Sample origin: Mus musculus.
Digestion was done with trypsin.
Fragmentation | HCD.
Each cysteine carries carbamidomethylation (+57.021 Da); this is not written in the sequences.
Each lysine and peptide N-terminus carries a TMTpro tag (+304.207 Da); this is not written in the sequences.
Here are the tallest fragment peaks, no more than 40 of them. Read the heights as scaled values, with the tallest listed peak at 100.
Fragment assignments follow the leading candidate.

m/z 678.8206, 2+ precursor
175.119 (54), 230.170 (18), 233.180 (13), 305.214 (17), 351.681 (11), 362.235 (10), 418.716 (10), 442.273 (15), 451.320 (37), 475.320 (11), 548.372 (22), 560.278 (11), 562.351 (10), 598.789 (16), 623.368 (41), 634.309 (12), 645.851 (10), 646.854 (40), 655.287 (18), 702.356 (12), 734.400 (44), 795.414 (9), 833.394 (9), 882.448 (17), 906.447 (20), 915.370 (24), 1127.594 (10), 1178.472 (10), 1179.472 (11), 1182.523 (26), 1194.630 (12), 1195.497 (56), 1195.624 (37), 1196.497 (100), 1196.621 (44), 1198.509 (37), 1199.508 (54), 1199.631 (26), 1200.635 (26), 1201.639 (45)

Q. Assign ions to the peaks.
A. y1 +R at 175.119; y5 at 655.287; y7 +ME at 915.370; b1 +H at 442.273; b3 +ME at 702.356; b4 +M at 833.394; b7 +YAD at 1182.523; cleaved tag at 305.214

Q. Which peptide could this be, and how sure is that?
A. HMEMYADR
Confidence: 0.95

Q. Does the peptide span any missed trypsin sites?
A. Missed cleavages: none.